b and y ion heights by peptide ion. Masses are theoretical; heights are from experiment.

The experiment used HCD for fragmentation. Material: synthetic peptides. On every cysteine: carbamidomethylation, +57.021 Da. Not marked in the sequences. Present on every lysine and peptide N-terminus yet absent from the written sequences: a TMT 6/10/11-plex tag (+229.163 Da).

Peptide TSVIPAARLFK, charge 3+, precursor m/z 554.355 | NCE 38
630.402 <100> "b4"
517.318 <84> "b3"
523.344 <55> "y2"
376.276 <44> "y1"
636.428 <41> "y3"
418.250 <23> "b2"
665.924 <23> "y10²⁺"
516.332 <22> "y7²⁺"
513.319 <21> "b8²⁺"
331.218 <20> "b1"
1031.656 <20> "y7"
798.492 <10> "b6"
572.874 <8> "y8²⁺"
622.408 <5> "y9²⁺"
869.529 <5> "b7"
643.395 <4> "b10²⁺"
432.287 <3> "y5²⁺"

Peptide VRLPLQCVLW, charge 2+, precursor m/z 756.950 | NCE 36
548.829 <100> "b7²⁺"
598.363 <53> "b8²⁺"
654.905 <29> "b9²⁺"
205.097 <19> "y1"
468.813 <19> "b6²⁺"
936.619 <14> "b6"
1096.650 <14> "b7"
318.181 <12> "y2"
1195.718 <12> "b8"
808.561 <7> "b5"
485.340 <6> "b2"
1308.802 <5> "b9"
404.784 <3> "b5²⁺"
329.239 <2> "b1"
1184.661 <2> "y9"

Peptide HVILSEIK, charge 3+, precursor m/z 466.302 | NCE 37
466.298 <100> "b2"
367.229 <71> "b1"
376.276 <66> "y1"
579.382 <47> "b3"
489.360 <45> "y2"
705.434 <40> "y4"
618.402 <16> "y3"
818.518 <11> "y5"
290.194 <9> "b3²⁺"
233.652 <8> "b2²⁺"
692.466 <7> "b4"
184.118 <4> "b1²⁺"
346.736 <3> "b4²⁺"
779.498 <3> "b5"
908.540 <3> "b6"
390.252 <1> "b5²⁺"
245.184 <1> "y2²⁺"

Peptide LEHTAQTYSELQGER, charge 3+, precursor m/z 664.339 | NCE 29
455.253 <100> "b6²⁺"
818.400 <97> "y7"
1082.511 <81> "y9"
981.464 <79> "y8"
355.705 <64> "b4²⁺"
505.777 <49> "b7²⁺"
391.224 <47> "b5²⁺"
1210.570 <46> "y10"
609.356 <38> "b3"
781.441 <31> "b5"
602.326 <30> "y5"
731.368 <30> "y6"
305.182 <27> "b3²⁺"
489.242 <22> "y4"
361.183 <19> "y3"
695.346 <19> "b10²⁺"
1281.607 <17> "y11"
710.403 <16> "b4"
472.297 <15> "b2"
587.309 <15> "b8²⁺"
630.825 <13> "b9²⁺"
909.499 <10> "b6"
751.888 <9> "b11²⁺"
175.119 <8> "y1"
605.789 <5> "y10²⁺"
815.917 <5> "b12²⁺"
491.235 <3> "y8²⁺"
908.949 <3> "b14²⁺"
343.254 <1> "b1"
541.759 <1> "y9²⁺"
844.428 <1> "b13²⁺"
1010.547 <1> "b7"
1382.655 <1> "y12"

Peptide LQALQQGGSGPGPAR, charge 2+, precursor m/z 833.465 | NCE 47
471.313 <100> "b2"
343.254 <80> "b1"
542.350 <62> "b3"
175.119 <43> "y1"
655.434 <30> "b4"
497.283 <16> "y5"
783.493 <15> "b5"
554.305 <14> "y6"
755.379 <12> "y9"
343.209 <11> "y3"
883.438 <7> "y10"
641.337 <6> "y7"
911.551 <6> "b6"
1011.497 <6> "y11"
400.230 <5> "y4"
698.358 <5> "y8"
1323.676 <4> "y14"
1124.581 <3> "y12"
1169.648 <3> "b10"
1195.618 <3> "y13"
968.573 <2> "b7"
1025.594 <2> "b8"
1112.626 <2> "b9"